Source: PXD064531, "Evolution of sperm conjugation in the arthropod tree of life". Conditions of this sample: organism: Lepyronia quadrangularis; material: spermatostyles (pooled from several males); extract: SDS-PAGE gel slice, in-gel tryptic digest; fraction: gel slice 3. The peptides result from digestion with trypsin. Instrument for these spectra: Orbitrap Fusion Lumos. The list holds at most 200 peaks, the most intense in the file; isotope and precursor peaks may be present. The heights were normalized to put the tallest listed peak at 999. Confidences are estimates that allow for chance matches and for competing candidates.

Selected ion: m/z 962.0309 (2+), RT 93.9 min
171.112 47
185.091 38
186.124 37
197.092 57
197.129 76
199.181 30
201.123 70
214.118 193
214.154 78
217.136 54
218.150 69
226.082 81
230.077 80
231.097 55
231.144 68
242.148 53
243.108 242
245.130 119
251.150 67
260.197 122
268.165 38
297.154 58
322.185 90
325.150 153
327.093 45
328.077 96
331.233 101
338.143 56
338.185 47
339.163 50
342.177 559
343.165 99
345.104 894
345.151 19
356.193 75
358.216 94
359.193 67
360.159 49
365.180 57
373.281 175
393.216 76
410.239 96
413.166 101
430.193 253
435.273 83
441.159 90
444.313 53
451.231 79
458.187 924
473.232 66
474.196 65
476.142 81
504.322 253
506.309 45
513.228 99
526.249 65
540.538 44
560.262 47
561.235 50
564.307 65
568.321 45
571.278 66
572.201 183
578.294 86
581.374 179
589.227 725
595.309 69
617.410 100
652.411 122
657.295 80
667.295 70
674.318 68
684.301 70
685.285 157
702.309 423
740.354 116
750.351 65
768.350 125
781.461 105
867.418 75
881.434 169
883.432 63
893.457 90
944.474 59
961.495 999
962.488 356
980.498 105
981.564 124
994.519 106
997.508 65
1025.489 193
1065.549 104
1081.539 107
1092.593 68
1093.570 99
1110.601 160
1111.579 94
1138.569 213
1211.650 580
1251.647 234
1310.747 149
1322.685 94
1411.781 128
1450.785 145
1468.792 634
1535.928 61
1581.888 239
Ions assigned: none
Putative peptide: unidentified
Measured neutral mass: 1922.047 Da